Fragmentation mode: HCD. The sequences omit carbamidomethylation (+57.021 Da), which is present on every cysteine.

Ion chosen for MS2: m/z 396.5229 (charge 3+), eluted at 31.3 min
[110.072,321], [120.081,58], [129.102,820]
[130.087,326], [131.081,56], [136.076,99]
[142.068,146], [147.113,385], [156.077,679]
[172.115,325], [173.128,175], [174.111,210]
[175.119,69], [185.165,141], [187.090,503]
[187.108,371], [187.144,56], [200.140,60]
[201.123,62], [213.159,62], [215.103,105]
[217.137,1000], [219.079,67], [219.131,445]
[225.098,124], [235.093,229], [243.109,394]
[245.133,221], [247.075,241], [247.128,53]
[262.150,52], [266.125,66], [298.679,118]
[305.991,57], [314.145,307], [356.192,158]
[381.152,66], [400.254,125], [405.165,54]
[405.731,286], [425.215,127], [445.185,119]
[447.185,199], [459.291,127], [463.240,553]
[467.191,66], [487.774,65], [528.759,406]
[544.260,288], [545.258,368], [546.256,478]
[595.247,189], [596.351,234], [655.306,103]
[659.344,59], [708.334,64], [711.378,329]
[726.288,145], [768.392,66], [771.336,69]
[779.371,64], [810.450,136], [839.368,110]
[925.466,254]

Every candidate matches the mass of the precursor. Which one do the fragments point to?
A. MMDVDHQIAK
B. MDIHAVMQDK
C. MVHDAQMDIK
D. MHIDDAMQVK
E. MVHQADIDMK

(A)

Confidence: 0.99
Peak labels:
* 147.113 = y1
* 459.291 = y4
* 596.351 = y5
* 298.679 = y5^2
* 711.378 = y6
* 356.192 = y6^2
* 810.450 = y7
* 405.731 = y7^2
* 925.466 = y8
* 463.240 = y8^2
* 528.759 = y9^2
* 129.102 = y1-H2O
* 130.087 = y1-NH3
* 200.140 = y2-H2O
* 201.123 = y2-NH3
* 235.093 = a2
* 381.152 = int. DHQ
* 467.191 = int. DVDH
* 110.072 = immonium H